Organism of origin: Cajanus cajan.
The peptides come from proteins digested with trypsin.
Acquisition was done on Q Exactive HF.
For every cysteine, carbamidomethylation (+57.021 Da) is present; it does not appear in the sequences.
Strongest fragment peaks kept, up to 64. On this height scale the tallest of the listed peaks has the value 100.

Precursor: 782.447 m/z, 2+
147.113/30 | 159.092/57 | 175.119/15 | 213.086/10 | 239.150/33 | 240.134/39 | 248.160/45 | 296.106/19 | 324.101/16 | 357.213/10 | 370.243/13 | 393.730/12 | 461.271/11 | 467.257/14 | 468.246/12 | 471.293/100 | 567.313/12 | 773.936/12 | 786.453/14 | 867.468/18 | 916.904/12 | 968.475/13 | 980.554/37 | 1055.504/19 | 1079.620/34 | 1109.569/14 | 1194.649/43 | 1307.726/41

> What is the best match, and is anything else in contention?
QKLDVLATSHPNLK
Reliability: 0.99

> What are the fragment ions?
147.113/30 y1 | 159.092/57 none | 175.119/15 none | 213.086/10 none | 239.150/33 b2-H2O | 240.134/39 b2-NH3 | 248.160/45 none | 296.106/19 none | 324.101/16 none | 357.213/10 y3-NH3 | 370.243/13 b3 | 393.730/12 none | 461.271/11 none | 467.257/14 b4-H2O | 468.246/12 b4-NH3 | 471.293/100 y4 | 567.313/12 b5-NH3 | 773.936/12 precursor-NH3++ | 786.453/14 none | 867.468/18 y8 | 916.904/12 none | 968.475/13 none | 980.554/37 y9 | 1055.504/19 none | 1079.620/34 y10 | 1109.569/14 none | 1194.649/43 y11 | 1307.726/41 y12

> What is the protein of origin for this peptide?
NADH-cytochrome b5 reductase (KK1_027039, A0A151S8K6), residues 228 to 241.